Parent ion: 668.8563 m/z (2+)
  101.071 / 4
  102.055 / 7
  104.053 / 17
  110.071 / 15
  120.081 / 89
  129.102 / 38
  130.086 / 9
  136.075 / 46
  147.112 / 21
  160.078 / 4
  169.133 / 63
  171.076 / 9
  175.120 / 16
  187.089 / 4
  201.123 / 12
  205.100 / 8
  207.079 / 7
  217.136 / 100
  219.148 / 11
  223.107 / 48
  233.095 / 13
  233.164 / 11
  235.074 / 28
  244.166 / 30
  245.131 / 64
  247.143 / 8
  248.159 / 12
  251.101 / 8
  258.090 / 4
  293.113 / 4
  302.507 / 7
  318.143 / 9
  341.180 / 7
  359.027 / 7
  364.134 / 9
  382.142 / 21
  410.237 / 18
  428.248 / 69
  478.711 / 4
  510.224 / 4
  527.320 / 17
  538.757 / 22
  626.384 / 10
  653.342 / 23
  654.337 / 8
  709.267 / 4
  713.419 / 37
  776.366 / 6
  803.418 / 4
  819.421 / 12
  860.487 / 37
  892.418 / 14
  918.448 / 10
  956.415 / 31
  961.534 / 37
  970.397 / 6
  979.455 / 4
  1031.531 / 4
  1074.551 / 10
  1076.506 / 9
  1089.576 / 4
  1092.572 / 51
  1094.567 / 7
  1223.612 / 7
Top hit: IMMTFSVVPSPK [very strong, 99%]
Molecular formula: C61H101N13O16S2
Monoisotopic mass: 1335.6931 Da
Error: +3.7 ppm
Matched intensity: 56%
Backbone bonds with an ion: 10 of 11
Protein match: Tubulin beta chain (100114292, A0A7M7G7H9)
Position in protein: 163-174
Organism: Nasonia vitripennis
Observed mass: 1335.698 Da
Peak identities:
immonium M	104.053
immonium F	120.081
y1-18	129.102
y1-17	130.086
y1	147.112
MT-28 internal	205.100
a2	217.136
MT internal	233.095
y2	244.166
b2	245.131
MMT internal	364.134
y4-18	410.237
y4	428.248
y5	527.320
y6	626.384
y7	713.419
y8	860.487
y9	961.534
y10-18	1074.551
y10	1092.572
y11	1223.612

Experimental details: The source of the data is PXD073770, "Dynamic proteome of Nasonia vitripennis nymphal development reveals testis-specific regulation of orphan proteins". Organism of origin: Nasonia vitripennis. Digestion of the proteins employed trypsin. Which instrument? Q Exactive HF.